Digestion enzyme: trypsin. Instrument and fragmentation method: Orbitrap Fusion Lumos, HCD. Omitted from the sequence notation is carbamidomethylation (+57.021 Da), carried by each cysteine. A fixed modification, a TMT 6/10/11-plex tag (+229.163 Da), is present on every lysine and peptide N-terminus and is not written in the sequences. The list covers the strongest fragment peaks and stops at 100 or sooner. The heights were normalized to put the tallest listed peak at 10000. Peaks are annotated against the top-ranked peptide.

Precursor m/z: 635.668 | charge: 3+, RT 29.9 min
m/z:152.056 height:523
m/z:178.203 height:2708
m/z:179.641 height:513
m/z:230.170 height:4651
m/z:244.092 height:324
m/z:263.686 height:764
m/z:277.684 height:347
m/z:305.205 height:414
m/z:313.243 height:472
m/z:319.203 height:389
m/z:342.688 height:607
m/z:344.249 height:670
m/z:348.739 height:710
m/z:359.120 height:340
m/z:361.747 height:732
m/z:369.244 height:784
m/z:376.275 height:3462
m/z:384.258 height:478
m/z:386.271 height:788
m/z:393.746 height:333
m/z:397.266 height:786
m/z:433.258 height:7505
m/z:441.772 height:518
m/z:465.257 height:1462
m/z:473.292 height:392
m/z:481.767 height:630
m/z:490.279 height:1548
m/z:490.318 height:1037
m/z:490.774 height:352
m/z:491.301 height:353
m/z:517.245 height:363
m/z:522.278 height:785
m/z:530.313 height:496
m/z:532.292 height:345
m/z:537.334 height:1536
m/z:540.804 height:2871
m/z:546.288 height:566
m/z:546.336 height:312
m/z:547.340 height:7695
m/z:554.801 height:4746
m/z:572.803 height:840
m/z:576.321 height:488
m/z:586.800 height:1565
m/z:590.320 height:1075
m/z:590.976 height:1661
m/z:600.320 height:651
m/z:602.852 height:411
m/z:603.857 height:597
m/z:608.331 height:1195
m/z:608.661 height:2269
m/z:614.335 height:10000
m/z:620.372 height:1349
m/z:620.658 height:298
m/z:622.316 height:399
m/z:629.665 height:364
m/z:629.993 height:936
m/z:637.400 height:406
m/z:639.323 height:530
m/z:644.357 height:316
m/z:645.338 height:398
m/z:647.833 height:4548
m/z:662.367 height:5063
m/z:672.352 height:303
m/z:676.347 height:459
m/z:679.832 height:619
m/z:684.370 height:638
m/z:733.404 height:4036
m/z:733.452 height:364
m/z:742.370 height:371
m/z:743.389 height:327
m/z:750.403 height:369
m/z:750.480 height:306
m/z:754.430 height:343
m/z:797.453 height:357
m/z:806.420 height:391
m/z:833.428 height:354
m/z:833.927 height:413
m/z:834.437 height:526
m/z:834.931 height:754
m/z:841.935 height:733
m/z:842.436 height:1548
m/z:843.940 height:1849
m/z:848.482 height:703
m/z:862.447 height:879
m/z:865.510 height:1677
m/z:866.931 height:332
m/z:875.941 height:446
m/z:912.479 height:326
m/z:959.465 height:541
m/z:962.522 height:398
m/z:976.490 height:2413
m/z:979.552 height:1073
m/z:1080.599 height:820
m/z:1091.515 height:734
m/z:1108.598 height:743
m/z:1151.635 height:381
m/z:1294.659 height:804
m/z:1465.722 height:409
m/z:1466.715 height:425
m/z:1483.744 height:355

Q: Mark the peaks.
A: 376.275 is y1 +K, 490.318 is y2 +N, 547.340 is y3 +G, 662.367 is y4 +D, 733.404 is y5 +A, 862.447 is y6 +E, 976.490 is y7 +N, 1091.515 is y8 +D, 386.271 is b1 +R, 277.684 is b3++ +PA, 465.257 is b6++ +M[+15.9949]LD, 522.278 is b7++ +N, 586.800 is b8++ +E, 622.316 is b9++ +A, 679.832 is b10++ +D, 473.292 is y2-NH3, 530.313 is y3-NH3, 644.357 is y4-H2O, 645.338 is y4-NH3, 959.465 is y7-NH3, 537.334 is b3-NH3, 637.400 is b4-CH4SO, 684.370 is b4-NH3, 342.688 is b4-NH3++, 750.480 is b5-CH4SO, 797.453 is b5-NH3, 865.510 is b6-CH4SO, 912.479 is b6-NH3, 979.552 is b7-CH4SO, 1108.598 is b8-CH4SO, 1294.659 is b10-CH4SO, 1465.722 is b12-CH4SO, 614.335 is parent-CH4SO+++, 629.665 is parent-H2O+++, 629.993 is parent-NH3+++, 244.092 is ADG internal, 359.120 is DNE internal, 230.170 is tag ion, 1466.715 is b12-CH4SO isotope

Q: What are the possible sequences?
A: RPAM[+15.9949]LDNEADGNK (confidence 99%)